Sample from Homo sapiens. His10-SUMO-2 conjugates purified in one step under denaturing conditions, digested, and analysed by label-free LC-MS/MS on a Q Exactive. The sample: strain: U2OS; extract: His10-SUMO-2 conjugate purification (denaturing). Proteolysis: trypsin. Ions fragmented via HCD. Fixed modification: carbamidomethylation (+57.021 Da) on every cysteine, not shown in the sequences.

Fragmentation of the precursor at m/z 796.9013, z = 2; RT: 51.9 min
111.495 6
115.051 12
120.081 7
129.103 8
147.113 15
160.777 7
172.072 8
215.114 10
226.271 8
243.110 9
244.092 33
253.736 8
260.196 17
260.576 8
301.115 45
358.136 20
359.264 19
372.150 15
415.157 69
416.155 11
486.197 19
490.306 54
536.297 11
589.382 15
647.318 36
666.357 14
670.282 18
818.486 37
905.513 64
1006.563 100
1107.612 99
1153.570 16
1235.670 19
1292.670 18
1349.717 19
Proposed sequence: [Carbamyl]-AEGGGATTSTQVMVIK [99%]
Bond coverage: 14 of 15
From protein: Methyl-CpG-binding protein 2 (MECP2, P51608)
Protein positions: 234-249
Protein's organism: Homo sapiens
Stretches of unproven order: T10-Q11
Fragment assignments:
- 115.051: b1
- 129.103: y1-H2O
- 147.113: y1
- 172.072: internal GGG
- 243.110: internal GGGA
- 244.092: b2
- 260.196: y2
- 301.115: b3
- 358.136: b4
- 359.264: y3
- 415.157: b5
- 486.197: b6
- 490.306: y4
- 589.382: y5
- 666.357: y14-H2O(2+)
- 670.282: b8-H2O
- 818.486: y7
- 905.513: y8
- 1006.563: y9
- 1107.612: y10
- 1235.670: y12
- 1349.717: y14